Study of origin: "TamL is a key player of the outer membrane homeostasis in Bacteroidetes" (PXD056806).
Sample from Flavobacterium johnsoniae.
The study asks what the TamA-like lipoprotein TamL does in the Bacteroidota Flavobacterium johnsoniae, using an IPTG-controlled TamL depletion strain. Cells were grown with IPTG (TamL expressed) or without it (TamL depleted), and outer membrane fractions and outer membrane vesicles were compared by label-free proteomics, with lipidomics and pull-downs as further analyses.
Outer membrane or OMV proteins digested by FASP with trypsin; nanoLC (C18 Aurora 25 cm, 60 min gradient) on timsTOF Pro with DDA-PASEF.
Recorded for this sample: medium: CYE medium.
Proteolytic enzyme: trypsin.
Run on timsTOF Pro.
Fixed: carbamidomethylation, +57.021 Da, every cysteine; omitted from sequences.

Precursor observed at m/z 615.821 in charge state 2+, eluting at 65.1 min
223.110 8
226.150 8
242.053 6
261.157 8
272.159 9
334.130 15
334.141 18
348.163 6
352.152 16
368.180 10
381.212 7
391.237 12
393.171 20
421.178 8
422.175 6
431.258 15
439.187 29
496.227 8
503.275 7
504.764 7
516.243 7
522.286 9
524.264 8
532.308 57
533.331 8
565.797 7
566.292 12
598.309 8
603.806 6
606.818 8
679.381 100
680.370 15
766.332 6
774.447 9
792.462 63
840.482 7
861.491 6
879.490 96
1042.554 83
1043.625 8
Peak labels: 261.157: y3; 272.159: int. TGL; 334.141: b3-H2O; 352.152: b3; 421.178: b4-H2O; 431.258: y5; 439.187: b4; 532.308: y6; 606.818: precursor-H2O++; 679.381: y7; 774.447: y8-H2O; 792.462: y8; 861.491: y9-H2O; 879.490: y9; 1042.554: y10
Candidates:
1) TSYSLFTGLGGK (confident, 99%)
Monoisotopic mass: 1229.6292 Da; Explained intensity: 70%; Bonds covered: 7 of 11; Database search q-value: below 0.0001; Precursor neutral mass: 1229.627 Da; Order not shown by the fragments: T1-S2, G8-L9, G10-K12